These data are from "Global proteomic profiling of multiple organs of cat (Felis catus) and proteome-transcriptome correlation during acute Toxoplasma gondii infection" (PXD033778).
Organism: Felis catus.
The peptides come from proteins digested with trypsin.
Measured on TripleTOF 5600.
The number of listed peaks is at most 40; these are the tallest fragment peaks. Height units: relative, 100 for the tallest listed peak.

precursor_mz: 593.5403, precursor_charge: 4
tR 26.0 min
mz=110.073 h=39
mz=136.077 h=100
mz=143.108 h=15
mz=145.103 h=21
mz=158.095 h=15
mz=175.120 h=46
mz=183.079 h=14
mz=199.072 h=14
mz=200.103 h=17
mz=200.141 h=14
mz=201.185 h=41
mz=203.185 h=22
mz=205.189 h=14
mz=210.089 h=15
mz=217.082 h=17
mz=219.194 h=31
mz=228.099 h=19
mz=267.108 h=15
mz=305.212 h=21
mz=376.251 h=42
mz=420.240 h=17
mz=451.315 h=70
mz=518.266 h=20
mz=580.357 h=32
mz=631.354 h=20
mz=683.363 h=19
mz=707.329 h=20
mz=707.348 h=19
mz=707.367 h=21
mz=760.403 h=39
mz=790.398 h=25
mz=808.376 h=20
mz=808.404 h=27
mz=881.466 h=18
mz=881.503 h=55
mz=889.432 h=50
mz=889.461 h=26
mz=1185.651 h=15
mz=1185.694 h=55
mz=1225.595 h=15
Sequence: (+304.21)-ASEDTYALDSESSMEK(+304.21), probability 0.90
PTMs: an iTRAQ 8-plex tag on the N-terminus and an iTRAQ 8-plex tag on K16
Theoretical neutral mass: 2370.1358 Da
Error: -1.6 ppm
Explained intensity: 28%
Protein: Pescadillo homolog (PES1, A0ABI7ZVT4)
Protein positions: 260-275
Annotated peaks:
mz=110.073 h=39 label=?
mz=136.077 h=100 label=immonium Y
mz=143.108 h=15 label=?
mz=145.103 h=21 label=?
mz=158.095 h=15 label=?
mz=175.120 h=46 label=?
mz=183.079 h=14 label=?
mz=199.072 h=14 label=?
mz=200.103 h=17 label=?
mz=200.141 h=14 label=?
mz=201.185 h=41 label=?
mz=203.185 h=22 label=?
mz=205.189 h=14 label=?
mz=210.089 h=15 label=?
mz=217.082 h=17 label=?
mz=219.194 h=31 label=?
mz=228.099 h=19 label=?
mz=267.108 h=15 label=?
mz=305.212 h=21 label=cleaved tag
mz=376.251 h=42 label=b1
mz=420.240 h=17 label=?
mz=451.315 h=70 label=y1
mz=518.266 h=20 label=?
mz=580.357 h=32 label=y2
mz=631.354 h=20 label=?
mz=683.363 h=19 label=?
mz=707.329 h=20 label=?
mz=707.348 h=19 label=b4
mz=707.367 h=21 label=?
mz=760.403 h=39 label=?
mz=790.398 h=25 label=?
mz=808.376 h=20 label=?
mz=808.404 h=27 label=b5
mz=881.466 h=18 label=?
mz=881.503 h=55 label=?
mz=889.432 h=50 label=?
mz=889.461 h=26 label=?
mz=1185.651 h=15 label=?
mz=1185.694 h=55 label=?
mz=1225.595 h=15 label=?